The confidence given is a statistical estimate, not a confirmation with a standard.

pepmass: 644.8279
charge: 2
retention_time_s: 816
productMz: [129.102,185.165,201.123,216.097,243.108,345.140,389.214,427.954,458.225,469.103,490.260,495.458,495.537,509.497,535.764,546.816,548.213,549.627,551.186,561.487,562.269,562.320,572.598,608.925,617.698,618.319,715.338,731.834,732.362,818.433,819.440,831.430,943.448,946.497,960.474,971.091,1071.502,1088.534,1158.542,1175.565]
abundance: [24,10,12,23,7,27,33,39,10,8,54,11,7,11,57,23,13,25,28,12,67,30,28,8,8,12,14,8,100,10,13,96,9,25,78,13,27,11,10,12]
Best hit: LSQEVNQTNQK (very high, 99%)
Modified residues: none; Theoretical neutral mass: 1287.6419 Da; Bond coverage: 8 of 10; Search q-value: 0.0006; Taxon: Spironucleus salmonicida; Neutral mass: 1287.641 Da; Residues the ladder does not order: N9-K11
Peaks accounted for: y3 +NQK at 389.214 | y4 +T at 490.260 | y5 +Q at 618.319 | y6 +N at 732.362 | y7 +V at 831.430 | y8 +E at 960.474 | y9 +Q at 1088.534 | y10 +S at 1175.565 | b2 +LS at 201.123 | b4 +QE at 458.225 | y1-H2O at 129.102 | y6-NH3 at 715.338 | y8-NH3 at 943.448 | y9-NH3 at 1071.502 | y9-H2O^2 at 535.764 | y10-NH3 at 1158.542 | internal SQ at 216.097 | internal NQ at 243.108 | internal SQE at 345.140

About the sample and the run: In terms of species, the sample is from Spironucleus salmonicida. Sample conditions: extract: native anti-HA co-immunoprecipitation eluate. Proteins were proteolysed with trypsin. The data come from Orbitrap Fusion Lumos.